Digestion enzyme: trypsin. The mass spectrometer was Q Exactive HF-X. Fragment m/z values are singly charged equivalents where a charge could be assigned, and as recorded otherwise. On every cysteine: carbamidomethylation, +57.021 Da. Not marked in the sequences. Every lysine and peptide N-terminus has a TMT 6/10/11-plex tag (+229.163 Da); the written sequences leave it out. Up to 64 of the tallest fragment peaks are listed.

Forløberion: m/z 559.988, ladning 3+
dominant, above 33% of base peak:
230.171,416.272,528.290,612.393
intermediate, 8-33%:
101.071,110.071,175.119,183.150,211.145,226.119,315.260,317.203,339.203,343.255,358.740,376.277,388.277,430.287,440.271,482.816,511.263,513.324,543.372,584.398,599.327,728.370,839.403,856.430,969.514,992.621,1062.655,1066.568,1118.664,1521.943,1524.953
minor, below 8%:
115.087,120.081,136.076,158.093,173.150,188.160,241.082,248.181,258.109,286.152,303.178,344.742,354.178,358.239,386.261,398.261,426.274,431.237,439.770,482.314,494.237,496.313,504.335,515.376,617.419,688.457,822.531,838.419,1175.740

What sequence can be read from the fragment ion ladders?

A neutral mass of 1676.942 Da follows from the precursor at m/z 559.988 with charge 3+.

Here is the y series, read from the C-terminus and starting from water plus a proton (19.018):
y1 175.119: +156.101 = R
y2 303.178: +128.059 = Q
y3 431.237: +128.059 = Q
y4 528.290: +97.053 = P
y5 599.327: +71.037 = A
y6 728.370: +129.043 = E
y7 856.430: +128.060 = Q
y8 969.514: +113.084 = L/I
y9 1066.568: +97.054 = P
Going from the last y ion to the whole peptide (MH+): 611.38 = an unread stretch

Reading from the N-terminal end, the b series starts at a proton (1.007):
b1 317.203: +316.196 = S with the terminal +229.16
b2 416.272: +99.069 = V
b3 513.324: +97.052 = P
b4 612.393: +99.069 = V
b6 822.531: +210.138 = a gap (could be L/I + P, in either order)

It matches SVPVPLQEAPQQR, which is 1676.941 Da by calculation. The masses do not tell L from I, so that choice is not read from the ladders.

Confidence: 99%
Peak annotations: 416.27 b2+, 612.39 b4+, 230.17 tag ion, 528.29 y4+, 599.33 y5+, 183.15 int(PL-CO), 584.40 a4+, 513.32 b3+, 856.43 y7+, 728.37 y6+, 317.20 b1+, 175.12 y1+, 388.28 a2+, 511.26 y4-NH3+, 339.20 int(PLQ), 226.12 int(PQ), 211.15 int(PL), 101.07 imm. Q, 839.40 y7-NH3+, 969.51 y8+, 1066.57 y9+, 838.42 y7-H2O+, 286.15 y2-NH3+, 258.11 int(QE), 354.18 int(PQQ), 303.18 y2+, 822.53 b6+, 398.26 b2-H2O+, 158.09 y1-NH3+, 431.24 y3+